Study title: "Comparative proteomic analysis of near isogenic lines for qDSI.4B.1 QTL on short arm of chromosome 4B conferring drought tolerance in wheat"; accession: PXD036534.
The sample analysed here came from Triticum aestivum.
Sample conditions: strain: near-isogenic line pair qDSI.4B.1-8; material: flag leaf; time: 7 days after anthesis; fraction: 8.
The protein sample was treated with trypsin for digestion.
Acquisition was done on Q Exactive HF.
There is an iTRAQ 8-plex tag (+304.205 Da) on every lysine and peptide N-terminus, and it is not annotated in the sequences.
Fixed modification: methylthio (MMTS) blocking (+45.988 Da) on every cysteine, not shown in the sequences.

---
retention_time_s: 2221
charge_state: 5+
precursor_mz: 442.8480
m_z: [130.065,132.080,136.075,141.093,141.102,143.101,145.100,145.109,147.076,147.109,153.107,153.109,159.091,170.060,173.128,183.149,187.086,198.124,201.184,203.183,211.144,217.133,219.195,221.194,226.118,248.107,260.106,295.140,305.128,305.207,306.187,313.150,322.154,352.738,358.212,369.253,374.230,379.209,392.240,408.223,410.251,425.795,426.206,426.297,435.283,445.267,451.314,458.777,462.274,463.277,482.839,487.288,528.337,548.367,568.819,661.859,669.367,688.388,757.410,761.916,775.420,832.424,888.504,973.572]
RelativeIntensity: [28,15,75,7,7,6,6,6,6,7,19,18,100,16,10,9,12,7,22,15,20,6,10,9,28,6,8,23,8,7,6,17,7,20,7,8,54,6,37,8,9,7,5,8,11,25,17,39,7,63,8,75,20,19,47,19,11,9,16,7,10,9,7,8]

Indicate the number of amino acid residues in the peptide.
The peptide is 14 residues long.

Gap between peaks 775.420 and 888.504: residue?
The residue mass of leucine or isoleucine (L/I) is 113.084, which matches the gap of 113.084.

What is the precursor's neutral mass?
M = (m/z − 1.00728) × 5 = 2209.204 Da.

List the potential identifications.
SAPQSIWYGPDRPK (secure, 99%)

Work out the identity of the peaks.
immonium Y: 136.075
immonium W: 159.091
PQ-CO internal: 198.124
PQ internal: 226.118
PQS-H2O internal: 295.140
y5 3+: 306.187
PQS internal: 313.150
y3 2+: 352.738
b1: 392.240
y4 2+: 410.251
GPDR internal: 426.206
a2: 435.283
b2-H2O: 445.267
y1: 451.314
y5 2+: 458.777
b2: 463.277
y6 2+: 487.288
y2: 548.367
y7 2+: 568.819
y8 2+: 661.859
b4: 688.388
b5-H2O: 757.410
y10 2+: 761.916
b5: 775.420
b6: 888.504
y6: 973.572

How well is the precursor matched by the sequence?
The mass error is -3.1 ppm, as the calculated m/z is 442.8494.